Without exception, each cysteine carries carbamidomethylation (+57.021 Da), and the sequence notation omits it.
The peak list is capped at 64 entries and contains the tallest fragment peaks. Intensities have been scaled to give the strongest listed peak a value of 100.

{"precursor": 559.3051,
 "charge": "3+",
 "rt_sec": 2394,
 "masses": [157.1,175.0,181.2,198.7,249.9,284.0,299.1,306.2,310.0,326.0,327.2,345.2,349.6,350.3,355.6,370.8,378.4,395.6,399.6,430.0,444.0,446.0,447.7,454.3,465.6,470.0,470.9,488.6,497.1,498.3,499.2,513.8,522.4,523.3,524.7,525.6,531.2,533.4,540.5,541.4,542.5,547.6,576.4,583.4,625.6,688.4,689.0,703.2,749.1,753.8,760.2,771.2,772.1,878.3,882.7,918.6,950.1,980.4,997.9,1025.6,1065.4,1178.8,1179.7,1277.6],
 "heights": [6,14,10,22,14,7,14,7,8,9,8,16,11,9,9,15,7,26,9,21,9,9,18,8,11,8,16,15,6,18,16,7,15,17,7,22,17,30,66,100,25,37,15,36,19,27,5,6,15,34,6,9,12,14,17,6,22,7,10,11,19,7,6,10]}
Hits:
1. IREFGVFSELVSHR: fairly confident, 90%
Modified residues: none; Precursor error: +5.5 ppm; Bond coverage: 4 of 13; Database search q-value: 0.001; Measured neutral mass: 1674.893 Da; Order taken from the database: I1-S8, V11-H13
Assigned peaks: 175.0 (y1); 249.9 (y4^2+); 306.2 (y5^2+); 370.8 (y6^2+); 498.3 (y4); 533.4 (b9^2+); 918.6 (b8-H2O); 1065.4 (b9); 1178.8 (b10); 1179.7 (b10 isotope); 1277.6 (y11 or b11)

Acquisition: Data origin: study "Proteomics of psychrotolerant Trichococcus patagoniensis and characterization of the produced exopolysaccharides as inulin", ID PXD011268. The sample comes from Trichococcus patagoniensis. Sample details: strain: DSM 18806T; material: cells; treatment: growth at 0 °C; extract: French press lysate, in-gel tryptic digest; fraction: gel slice b. Protein cleavage by trypsin. Instrument = LTQ Orbitrap; fragmentation = CID. Fragment masses are of low resolution, good to about 0.5 m/z.